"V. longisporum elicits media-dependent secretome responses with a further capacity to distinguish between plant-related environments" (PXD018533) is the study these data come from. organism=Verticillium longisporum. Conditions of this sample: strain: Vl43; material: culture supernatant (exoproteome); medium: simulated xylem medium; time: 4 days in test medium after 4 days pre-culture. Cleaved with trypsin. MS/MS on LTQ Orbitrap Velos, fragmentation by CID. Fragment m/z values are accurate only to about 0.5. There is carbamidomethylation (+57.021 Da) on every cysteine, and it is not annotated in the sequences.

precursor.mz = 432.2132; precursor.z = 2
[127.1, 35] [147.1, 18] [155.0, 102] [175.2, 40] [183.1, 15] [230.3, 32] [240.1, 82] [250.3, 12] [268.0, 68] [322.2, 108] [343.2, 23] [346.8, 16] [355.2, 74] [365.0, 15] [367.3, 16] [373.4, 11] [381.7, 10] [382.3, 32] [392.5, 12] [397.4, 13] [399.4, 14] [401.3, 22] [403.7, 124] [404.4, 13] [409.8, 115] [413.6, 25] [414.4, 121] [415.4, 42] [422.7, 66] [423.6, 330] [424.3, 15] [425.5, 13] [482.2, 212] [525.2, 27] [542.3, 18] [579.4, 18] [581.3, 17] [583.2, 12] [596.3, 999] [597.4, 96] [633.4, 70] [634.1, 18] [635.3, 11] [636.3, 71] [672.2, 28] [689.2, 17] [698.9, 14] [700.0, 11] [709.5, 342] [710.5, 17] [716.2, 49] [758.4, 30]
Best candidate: GPINCFR
Confidence in the match: almost certain
PTMs: only the fixed ones | Precursor error: -0.1 ppm | Bonds covered: 6 of 6 | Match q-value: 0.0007 | Residues the ladder does not order: none
Peak annotations: 127.1: a2, 155.0: b2, 175.2: y1, 240.1: a3, 268.0: b3, 322.2: y2, 355.2: y5++, 382.3: b4, 403.7: y6++, 423.6: precursor-H2O++, 482.2: y3, 525.2: b5-NH3, 596.3: y4, 597.4: y4 isotope, 672.2: b6-NH3, 709.5: y5, 710.5: y5 isotope